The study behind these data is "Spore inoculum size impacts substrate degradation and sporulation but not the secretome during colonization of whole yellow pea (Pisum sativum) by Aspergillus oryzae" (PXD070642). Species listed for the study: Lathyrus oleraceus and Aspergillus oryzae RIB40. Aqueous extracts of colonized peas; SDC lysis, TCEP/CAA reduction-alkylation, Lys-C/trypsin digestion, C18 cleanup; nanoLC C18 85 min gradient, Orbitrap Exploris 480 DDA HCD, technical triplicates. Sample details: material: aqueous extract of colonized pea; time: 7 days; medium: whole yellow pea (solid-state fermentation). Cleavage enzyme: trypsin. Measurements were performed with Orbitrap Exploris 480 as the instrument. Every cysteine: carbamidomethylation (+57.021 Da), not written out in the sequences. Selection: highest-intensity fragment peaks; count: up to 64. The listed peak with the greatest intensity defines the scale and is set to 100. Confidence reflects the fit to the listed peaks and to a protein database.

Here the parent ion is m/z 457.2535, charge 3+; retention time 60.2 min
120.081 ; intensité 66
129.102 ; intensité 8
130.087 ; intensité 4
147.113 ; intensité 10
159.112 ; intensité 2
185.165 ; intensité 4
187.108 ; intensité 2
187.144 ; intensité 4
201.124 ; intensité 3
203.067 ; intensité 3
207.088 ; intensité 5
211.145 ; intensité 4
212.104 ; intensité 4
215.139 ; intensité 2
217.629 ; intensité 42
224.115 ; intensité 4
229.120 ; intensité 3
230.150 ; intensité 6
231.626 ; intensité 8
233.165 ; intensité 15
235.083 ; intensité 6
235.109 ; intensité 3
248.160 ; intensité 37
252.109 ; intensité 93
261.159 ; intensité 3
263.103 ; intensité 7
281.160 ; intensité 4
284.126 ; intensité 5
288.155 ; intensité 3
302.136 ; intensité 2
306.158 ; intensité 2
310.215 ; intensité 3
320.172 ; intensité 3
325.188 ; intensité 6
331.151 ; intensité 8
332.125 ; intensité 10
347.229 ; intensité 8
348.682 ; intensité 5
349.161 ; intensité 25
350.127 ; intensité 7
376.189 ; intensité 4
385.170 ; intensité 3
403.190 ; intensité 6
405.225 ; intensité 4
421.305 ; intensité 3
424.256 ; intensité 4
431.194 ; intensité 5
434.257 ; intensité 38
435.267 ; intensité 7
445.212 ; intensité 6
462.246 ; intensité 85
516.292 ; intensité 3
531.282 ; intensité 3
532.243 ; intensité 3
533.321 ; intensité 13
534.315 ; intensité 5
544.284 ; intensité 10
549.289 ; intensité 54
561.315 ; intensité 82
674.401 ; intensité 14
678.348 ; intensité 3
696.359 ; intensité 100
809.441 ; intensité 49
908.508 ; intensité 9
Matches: {"HNPLVLFDSVTK": "99%"}
Precursor mass error: -1.1 ppm
Backbone bonds with an ion: 10 of 11
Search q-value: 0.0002
From protein: Acid phosphatase (AO090009000416, Q2UU86)
Taxon: Aspergillus oryzae
Observed mass: 1368.739 Da
Order taken from the database: H1-N2
Peak identities: [(147.11, "y1"), (248.16, "y2"), (347.23, "y3"), (434.26, "y4"), (549.29, "y5"), (696.36, "y6"), (348.68, "y6^2"), (809.44, "y7"), (405.23, "y7^2"), (908.51, "y8"), (252.11, "b2"), (349.16, "b3"), (462.25, "b4"), (231.63, "b4^2"), (561.32, "b5"), (281.16, "b5^2"), (674.40, "b6"), (129.10, "y1-18"), (130.09, "y1-17"), (230.15, "y2-18"), (531.28, "y5-18"), (678.35, "y6-18"), (235.08, "b2-17"), (331.15, "b3-18"), (544.28, "b5-17"), (224.12, "a2"), (533.32, "a5"), (159.11, "int. SV-28"), (187.11, "int. SV"), (201.12, "int. VT"), (203.07, "int. DS"), (211.15, "int. PL"), (212.10, "int. NP"), (233.17, "int. LF-28"), (235.11, "int. FD-28"), (261.16, "int. LF"), (263.10, "int. FD"), (284.13, "int. DSV-18"), (288.16, "int. SVT"), (302.14, "int. DSV"), (310.22, "int. PLV"), (325.19, "int. NPL"), (376.19, "int. LFD"), (424.26, "int. NPLV"), (120.08, "imm F")]